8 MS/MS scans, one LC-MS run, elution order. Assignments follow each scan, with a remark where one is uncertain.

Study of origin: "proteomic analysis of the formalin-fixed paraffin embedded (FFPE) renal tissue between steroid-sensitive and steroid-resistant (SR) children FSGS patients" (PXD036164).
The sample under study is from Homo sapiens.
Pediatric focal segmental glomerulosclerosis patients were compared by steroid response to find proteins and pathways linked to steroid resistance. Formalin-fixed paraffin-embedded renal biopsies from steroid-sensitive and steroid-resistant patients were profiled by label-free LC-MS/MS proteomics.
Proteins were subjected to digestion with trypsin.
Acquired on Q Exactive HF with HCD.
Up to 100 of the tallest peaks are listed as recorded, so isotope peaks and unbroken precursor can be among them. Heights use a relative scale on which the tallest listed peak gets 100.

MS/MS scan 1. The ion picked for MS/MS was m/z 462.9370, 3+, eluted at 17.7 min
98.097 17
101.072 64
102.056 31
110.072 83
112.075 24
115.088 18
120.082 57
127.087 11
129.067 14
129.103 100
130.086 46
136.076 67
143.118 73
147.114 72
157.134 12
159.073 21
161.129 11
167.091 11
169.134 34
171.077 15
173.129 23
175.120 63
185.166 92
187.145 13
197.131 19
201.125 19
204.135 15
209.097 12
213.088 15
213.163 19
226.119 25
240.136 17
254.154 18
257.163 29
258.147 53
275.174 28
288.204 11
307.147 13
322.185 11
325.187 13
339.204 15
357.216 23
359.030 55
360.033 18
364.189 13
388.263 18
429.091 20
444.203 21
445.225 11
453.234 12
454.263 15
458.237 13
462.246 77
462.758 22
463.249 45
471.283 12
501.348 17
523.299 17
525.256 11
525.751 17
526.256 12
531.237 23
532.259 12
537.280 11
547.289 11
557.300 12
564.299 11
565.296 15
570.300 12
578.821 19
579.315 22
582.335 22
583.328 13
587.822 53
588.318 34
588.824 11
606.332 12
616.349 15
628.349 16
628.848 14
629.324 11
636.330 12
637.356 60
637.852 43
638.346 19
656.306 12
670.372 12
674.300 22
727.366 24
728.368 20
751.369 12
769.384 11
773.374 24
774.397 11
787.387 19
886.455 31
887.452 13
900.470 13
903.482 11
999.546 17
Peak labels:
* 101.072 = imm(Q)
* 102.056 = imm(E)
* 129.103 = y1-18
* 130.086 = y1-17
* 147.114 = y1
* 185.166 = a2
* 213.163 = b2
* 257.163 = y2-18
* 258.147 = y2-17
* 275.174 = y2
* 388.263 = y3
* 501.348 = y4
* 523.299 = y9(2+)
* 578.821 = y10-18(2+)
* 579.315 = y10-17(2+)
* 587.822 = y10(2+)
* 628.349 = y11-18(2+)
* 628.848 = y11-18(2+) isotope
* 637.356 = y11(2+)
* 637.852 = y11(2+) isotope
* 670.372 = b6
* 886.455 = b8
* 887.452 = b8 isotope
* 903.482 = y8
* 999.546 = b9
Shortlist:
  LVEK[Methyl]GETDLIQK - 80%
  other - 20%
Neutral mass: 1385.789 Da

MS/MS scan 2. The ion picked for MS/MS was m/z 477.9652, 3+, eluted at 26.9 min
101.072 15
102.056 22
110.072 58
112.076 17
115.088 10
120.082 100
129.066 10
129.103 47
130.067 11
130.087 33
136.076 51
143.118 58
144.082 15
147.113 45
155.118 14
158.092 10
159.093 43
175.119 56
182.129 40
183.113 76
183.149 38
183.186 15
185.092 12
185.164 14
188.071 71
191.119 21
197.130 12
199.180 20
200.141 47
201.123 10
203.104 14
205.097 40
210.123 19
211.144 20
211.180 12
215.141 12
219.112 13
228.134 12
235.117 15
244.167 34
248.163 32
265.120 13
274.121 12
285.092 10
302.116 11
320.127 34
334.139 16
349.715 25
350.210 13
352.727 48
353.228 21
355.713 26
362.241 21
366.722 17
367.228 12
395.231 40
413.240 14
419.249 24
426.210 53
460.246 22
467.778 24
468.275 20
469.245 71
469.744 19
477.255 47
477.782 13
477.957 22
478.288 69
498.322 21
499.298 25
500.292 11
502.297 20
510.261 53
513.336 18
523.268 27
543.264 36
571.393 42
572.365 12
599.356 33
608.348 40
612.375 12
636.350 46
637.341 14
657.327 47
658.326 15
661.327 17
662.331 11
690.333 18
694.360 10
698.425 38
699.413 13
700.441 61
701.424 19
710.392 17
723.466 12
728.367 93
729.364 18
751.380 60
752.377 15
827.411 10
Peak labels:
* 102.056 = imm(E)
* 110.072 = imm(H)
* 158.092 = y1-17
* 175.119 = y1
* 366.722 = b6(2+)
* 419.249 = y7(2+)
* 467.778 = y8(2+)
* 498.322 = b4
* 571.393 = y5
* 700.441 = y6
Shortlist:
  LK[Methyl]LEPHEGLLLR - 25%
  LKLE[Methyl]PHEGLLLR - 10%
  other - 65%
The site of the modification is ambiguous.
Neutral mass: 1430.874 Da

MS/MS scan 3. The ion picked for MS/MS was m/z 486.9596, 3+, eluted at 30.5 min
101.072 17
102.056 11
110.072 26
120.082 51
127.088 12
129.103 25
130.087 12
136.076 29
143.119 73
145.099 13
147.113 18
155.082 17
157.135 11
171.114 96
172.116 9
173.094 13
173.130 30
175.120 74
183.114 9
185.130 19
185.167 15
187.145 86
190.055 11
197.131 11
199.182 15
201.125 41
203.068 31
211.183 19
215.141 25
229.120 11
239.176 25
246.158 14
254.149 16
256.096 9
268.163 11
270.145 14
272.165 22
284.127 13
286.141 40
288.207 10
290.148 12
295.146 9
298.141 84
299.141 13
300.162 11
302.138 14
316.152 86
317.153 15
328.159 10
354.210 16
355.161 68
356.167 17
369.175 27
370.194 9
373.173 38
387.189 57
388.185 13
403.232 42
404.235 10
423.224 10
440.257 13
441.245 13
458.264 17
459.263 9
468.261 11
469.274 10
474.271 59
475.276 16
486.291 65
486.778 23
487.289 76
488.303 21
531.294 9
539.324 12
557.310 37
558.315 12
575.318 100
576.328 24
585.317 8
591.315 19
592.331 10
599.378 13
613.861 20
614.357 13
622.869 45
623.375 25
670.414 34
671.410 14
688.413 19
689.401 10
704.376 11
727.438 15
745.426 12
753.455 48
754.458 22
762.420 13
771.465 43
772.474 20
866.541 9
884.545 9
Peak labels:
* 175.120 = y1
* 187.145 = a2
* 197.131 = b2-18
* 215.141 = b2
* 290.148 = y2
* 403.232 = y3
* 404.235 = y3 isotope
* 474.271 = y4
* 475.276 = y4 isotope
* 557.310 = y5-18
* 558.315 = y5-18 isotope
* 575.318 = y5
* 599.378 = b5
* 613.861 = y11-18(2+)
* 614.357 = y11-18(2+) isotope
* 622.869 = y11(2+)
* 623.375 = y11(2+) isotope
* 670.414 = b6
* 688.413 = y6
* 753.455 = b7-18
* 754.458 = b7-18 isotope
* 771.465 = b7
* 772.474 = b7 isotope
* 866.541 = b8-18
* 884.545 = b8
Shortlist:
  TILK[Dimethyl]DATLTALDR - 85%
  other - 15%
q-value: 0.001 | Protein: Trifunctional enzyme subunit alpha, mitochondrial (HADHA, P40939) | Neutral mass: 1457.857 Da

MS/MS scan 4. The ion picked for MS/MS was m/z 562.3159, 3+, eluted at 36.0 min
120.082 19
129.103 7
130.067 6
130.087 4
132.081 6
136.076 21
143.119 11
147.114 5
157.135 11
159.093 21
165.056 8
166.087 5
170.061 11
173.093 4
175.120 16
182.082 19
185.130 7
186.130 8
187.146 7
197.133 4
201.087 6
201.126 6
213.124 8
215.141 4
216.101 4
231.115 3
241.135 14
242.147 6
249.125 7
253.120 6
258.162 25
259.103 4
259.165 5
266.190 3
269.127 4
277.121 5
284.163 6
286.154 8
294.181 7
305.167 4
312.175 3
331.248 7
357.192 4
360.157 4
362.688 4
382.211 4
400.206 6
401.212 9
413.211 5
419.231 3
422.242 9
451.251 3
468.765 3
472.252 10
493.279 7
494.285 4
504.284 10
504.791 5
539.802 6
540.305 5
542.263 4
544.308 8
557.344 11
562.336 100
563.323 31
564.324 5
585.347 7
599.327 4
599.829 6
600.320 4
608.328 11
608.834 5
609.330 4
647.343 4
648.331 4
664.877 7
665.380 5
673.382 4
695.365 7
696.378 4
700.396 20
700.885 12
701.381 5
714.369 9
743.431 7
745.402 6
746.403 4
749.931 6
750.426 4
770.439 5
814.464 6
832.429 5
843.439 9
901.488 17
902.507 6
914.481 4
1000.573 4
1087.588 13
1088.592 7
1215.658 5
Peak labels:
* 159.093 = imm(W)
* 175.120 = y1
* 258.162 = a2
* 259.165 = a2 isotope
* 286.154 = b2
* 331.248 = y2
* 357.192 = b3
* 451.251 = y7(2+)
* 544.308 = y9(2+)
* 557.344 = y4
* 599.327 = y10-18(2+)
* 599.829 = y10-17(2+)
* 608.328 = y10(2+)
* 608.834 = y10(2+) isotope
* 664.877 = y11(2+)
* 665.380 = y11(2+) isotope
* 700.396 = y12(2+)
* 743.431 = y5
* 749.931 = y13(2+)
* 750.426 = y13(2+) isotope
* 814.464 = y6
* 901.488 = y7
* 1000.573 = y8
* 1087.588 = y9
* 1088.592 = y9 isotope
* 1215.658 = y10
Shortlist:
  WVAIQSVSAWPEK[Dimethyl]R - 90%
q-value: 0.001 | Protein: Cytosolic non-specific dipeptidase (CNDP2, Q96KP4) | Neutral mass: 1683.926 Da

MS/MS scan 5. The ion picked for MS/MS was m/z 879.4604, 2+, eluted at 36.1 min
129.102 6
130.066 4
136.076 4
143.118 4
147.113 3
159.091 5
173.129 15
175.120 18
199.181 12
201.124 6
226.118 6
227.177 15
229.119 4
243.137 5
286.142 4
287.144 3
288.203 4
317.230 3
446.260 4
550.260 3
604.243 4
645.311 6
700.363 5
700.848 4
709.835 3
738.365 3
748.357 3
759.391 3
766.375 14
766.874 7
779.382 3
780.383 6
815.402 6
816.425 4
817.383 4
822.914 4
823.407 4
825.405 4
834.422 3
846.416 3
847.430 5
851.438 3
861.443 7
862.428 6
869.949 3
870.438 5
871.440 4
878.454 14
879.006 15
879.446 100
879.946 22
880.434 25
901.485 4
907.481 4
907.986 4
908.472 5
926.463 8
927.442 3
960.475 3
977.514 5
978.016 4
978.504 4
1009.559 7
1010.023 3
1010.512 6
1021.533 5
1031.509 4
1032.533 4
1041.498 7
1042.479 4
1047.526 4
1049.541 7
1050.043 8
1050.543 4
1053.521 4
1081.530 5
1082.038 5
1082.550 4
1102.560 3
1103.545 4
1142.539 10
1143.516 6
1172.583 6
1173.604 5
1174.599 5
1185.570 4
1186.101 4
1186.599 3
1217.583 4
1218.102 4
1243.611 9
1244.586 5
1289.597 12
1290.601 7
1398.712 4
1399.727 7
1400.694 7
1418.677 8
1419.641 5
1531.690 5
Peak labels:
* 136.076 = imm(Y)
* 175.120 = y1
* 199.181 = a2
* 227.177 = b2
* 317.230 = y2
* 645.311 = y10(2+)
* 709.835 = y11(2+)
* 738.365 = y5
* 766.375 = y12(2+)
* 766.874 = y12(2+) isotope
* 822.914 = y13(2+)
* 825.405 = y6
* 870.438 = prec-18(2+)
* 926.463 = y7
* 1041.498 = y8
* 1142.539 = y9
* 1289.597 = y10
* 1290.601 = y10 isotope
* 1418.677 = y11
Shortlist:
  LLLEFTDTSYEEK[Methyl]R - 85%
  other - 15%
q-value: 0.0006 | Protein: Glutathione S-transferase Mu 3 (GSTM3, P21266) | Neutral mass: 1756.906 Da

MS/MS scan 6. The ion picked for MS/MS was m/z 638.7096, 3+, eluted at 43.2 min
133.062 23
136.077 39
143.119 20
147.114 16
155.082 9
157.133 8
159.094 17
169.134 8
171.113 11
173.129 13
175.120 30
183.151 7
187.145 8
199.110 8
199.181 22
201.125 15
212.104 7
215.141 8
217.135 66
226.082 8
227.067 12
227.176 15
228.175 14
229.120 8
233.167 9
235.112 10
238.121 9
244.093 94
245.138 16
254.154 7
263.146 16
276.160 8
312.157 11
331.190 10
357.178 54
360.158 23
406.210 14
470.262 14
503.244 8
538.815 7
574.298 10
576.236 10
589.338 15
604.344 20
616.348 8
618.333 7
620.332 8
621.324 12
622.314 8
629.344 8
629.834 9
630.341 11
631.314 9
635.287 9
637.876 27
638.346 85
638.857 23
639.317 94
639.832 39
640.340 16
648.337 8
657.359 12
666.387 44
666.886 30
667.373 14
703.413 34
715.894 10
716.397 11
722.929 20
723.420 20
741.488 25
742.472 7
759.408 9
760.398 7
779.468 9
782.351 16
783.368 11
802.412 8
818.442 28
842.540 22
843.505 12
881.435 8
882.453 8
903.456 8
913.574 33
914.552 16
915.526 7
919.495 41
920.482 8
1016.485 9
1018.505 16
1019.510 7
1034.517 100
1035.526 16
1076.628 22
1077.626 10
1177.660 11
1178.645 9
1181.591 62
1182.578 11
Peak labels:
* 136.077 = imm(Y)
* 147.114 = y1
* 226.082 = b2-18
* 227.067 = b2-17
* 244.093 = b2
* 276.160 = y2
* 357.178 = b3
* 470.262 = b4
* 538.815 = y9(2+)
* 589.338 = y10(2+)
* 631.314 = PTYATP internal
* 666.387 = y12(2+)
* 666.886 = y12(2+) isotope
* 722.929 = y13(2+)
* 741.488 = y6
* 779.468 = y14(2+)
* 842.540 = y7
* 913.574 = y8
* 1076.628 = y9
* 1077.626 = y9 isotope
Shortlist:
  DQLLLGPTYATPK[Dimethyl]VLEK - 85%
  other - 15%
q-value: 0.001 | Protein: Trifunctional enzyme subunit beta, mitochondrial (HADHB, P55084) | Neutral mass: 1913.107 Da

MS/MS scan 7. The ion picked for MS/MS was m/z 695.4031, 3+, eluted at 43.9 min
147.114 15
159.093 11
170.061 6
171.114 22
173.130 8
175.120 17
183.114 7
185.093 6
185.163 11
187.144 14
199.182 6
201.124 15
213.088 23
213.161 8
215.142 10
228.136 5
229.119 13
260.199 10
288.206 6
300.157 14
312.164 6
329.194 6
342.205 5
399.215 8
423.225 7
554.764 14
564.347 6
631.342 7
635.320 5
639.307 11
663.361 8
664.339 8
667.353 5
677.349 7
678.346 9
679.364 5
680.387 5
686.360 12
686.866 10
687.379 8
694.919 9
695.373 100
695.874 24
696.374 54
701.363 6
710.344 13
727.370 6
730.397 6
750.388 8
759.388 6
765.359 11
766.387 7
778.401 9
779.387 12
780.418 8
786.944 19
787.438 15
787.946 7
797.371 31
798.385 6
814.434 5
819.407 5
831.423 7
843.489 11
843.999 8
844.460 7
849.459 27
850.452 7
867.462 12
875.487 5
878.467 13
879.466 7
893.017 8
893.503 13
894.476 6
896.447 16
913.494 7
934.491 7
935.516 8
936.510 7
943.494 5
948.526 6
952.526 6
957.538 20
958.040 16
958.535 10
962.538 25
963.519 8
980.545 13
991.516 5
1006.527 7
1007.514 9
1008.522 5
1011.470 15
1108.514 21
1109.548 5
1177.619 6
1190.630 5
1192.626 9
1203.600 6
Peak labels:
* 147.114 = y1
* 171.114 = b2
* 260.199 = y2
* 300.157 = b3
* 786.944 = y15(2+)
* 843.489 = y16(2+)
* 893.017 = y17(2+)
* 948.526 = y18-18(2+)
* 957.538 = y18(2+)
* 958.040 = y18(2+) isotope
* 958.535 = y18(2+) 2nd isotope
* 1007.514 = y9
* 1008.522 = y9 isotope
Shortlist:
  AVEVLPK[Dimethyl]AGALNSNDAFVLK - 35%
  other - 65%
Neutral mass: 2083.187 Da

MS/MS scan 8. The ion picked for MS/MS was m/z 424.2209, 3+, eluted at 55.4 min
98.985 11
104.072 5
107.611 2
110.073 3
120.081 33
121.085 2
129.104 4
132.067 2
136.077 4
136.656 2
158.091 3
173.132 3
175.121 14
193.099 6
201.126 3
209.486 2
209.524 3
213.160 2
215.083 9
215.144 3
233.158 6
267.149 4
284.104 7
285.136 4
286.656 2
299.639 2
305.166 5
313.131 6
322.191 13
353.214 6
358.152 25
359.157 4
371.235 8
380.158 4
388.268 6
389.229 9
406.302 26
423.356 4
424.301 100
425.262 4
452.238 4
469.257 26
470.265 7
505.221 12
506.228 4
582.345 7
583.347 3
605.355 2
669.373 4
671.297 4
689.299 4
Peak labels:
* 110.073 = imm(H)
* 120.081 = imm(F)
* 121.085 = imm(F) isotope
* 136.077 = imm(Y)
* 158.091 = y1-17
* 175.121 = y1
* 193.099 = a1
* 285.136 = HF internal
* 305.166 = y2-17
* 322.191 = y2
* 358.152 = b2
* 359.157 = b2 isotope
* 452.238 = y3-17
* 469.257 = y3
* 470.265 = y3 isotope
* 505.221 = b3
* 506.228 = b3 isotope
* 582.345 = y4
* 583.347 = y4 isotope
* 669.373 = y5
* 671.297 = b5-18
* 689.299 = b5
Shortlist:
  [Carbamidomethyl]-YHFPSLFFR - 50%
  YH[Carbamidomethyl]FPSLFFR - 20%
  other - 30%
The site of the modification is ambiguous.
Neutral mass: 1269.641 Da